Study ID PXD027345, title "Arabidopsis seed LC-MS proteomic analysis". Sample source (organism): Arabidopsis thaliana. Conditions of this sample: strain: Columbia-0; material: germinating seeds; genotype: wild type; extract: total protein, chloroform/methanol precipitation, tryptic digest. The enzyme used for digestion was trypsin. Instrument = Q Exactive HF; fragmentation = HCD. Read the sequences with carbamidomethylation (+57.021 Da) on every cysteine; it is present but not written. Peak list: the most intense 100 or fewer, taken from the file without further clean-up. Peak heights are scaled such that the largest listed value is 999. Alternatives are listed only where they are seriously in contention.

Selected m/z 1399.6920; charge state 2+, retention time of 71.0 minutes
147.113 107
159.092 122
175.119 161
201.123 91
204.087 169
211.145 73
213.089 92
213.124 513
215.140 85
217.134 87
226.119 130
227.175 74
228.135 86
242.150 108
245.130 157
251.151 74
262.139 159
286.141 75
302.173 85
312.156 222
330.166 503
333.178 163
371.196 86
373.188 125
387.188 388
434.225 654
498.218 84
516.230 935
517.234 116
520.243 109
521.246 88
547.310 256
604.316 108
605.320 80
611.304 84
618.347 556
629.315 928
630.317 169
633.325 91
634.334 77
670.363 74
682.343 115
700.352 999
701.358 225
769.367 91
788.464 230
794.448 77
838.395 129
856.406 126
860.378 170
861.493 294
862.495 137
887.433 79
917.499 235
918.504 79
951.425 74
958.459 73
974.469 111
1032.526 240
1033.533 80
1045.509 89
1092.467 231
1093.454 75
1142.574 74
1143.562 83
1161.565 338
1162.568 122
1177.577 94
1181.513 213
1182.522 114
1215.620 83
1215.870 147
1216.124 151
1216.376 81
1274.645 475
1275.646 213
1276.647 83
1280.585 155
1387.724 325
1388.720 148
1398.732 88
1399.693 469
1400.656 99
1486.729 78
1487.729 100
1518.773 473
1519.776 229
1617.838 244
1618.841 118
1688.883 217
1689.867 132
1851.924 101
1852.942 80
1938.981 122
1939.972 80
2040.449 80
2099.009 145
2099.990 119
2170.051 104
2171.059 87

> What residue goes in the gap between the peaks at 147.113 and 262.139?
Gap: 115.026 | Match: aspartate (D) | Residue mass: 115.027

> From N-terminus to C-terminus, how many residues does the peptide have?
It has 26 residues.

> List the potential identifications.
{"[+42.0106]-STVGELACSYAVMILEDEGIAITADK": 0.90}

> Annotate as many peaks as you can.
147.113 -> y1, 262.139 -> y2, 333.178 -> y3, 434.225 -> y4, 547.310 -> y5, 618.347 -> y6, 917.499 -> y9, 1032.526 -> y10, 1161.565 -> y11, 1274.645 -> y12, 1387.724 -> y13, 1518.773 -> y14, 1617.838 -> y15, 1688.883 -> y16, 1851.924 -> y17, 1938.981 -> y18, 2099.009 -> y19, 2170.051 -> y20, 330.166 -> b3, 387.188 -> b4, 516.230 -> b5, 629.315 -> b6, 700.352 -> b7, 860.378 -> b8, 1181.513 -> b11, 1280.585 -> b12, 1143.562 -> y11-H2O, 213.089 -> b2-H2O, 312.156 -> b3-H2O, 498.218 -> b5-H2O, 611.304 -> b6-H2O, 682.343 -> b7-H2O, 1092.467 -> b10-H2O, 302.173 -> a3, 201.123 -> internal TV, 215.140 -> internal IT, 227.175 -> internal IL, 242.150 -> internal GIA, 245.130 -> internal MI, 286.141 -> internal VGE, 371.196 -> internal GELA, 517.234 -> b5 isotope, 630.317 -> b6 isotope, 701.358 -> b7 isotope, 918.504 -> y9 isotope, 1033.533 -> y10 isotope, 1162.568 -> y11 isotope, 1182.522 -> b11 isotope, 1275.646 -> y12 isotope, 1276.647 -> y12 2nd isotope, 1388.720 -> y13 isotope, 1519.776 -> y14 isotope, 1618.841 -> y15 isotope, 1852.942 -> y17 isotope, 1939.972 -> y18 isotope, 2171.059 -> y20 isotope